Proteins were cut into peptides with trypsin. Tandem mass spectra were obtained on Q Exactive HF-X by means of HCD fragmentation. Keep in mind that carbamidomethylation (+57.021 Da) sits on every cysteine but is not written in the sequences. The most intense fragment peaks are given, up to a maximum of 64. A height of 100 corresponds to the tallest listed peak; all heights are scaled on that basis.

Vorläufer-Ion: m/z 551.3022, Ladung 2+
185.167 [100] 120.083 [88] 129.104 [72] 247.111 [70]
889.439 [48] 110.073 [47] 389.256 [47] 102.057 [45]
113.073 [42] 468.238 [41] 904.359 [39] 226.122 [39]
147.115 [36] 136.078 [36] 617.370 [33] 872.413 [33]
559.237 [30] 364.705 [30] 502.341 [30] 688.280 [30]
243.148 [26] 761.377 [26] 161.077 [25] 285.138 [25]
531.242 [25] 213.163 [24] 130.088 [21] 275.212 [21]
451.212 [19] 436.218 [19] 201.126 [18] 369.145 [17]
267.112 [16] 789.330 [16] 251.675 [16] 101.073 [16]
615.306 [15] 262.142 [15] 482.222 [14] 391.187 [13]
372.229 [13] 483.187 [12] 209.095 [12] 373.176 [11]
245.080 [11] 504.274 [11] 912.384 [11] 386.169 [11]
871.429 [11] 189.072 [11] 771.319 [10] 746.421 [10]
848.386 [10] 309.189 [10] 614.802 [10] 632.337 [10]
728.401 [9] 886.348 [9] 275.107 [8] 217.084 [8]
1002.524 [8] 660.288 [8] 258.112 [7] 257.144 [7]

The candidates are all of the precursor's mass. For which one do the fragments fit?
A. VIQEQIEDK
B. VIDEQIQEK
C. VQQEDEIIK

Option A, VIQEQIEDK.

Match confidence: confident, 99%
Annotated peaks: 101.073 immonium Q, 102.057 immonium E, 129.104 y1-H2O, 130.088 y1-NH3, 147.115 y1, 185.167 a2, 213.163 b2, 262.142 y2, 373.176 y3-H2O, 386.169 int(QEQ), 391.187 y3, 436.218 y7-H2O(2+), 504.274 y4, 615.306 y5-NH3, 632.337 y5, 761.377 y6, 871.429 y7-H2O, 872.413 y7-NH3, 889.439 y7, 1002.524 y8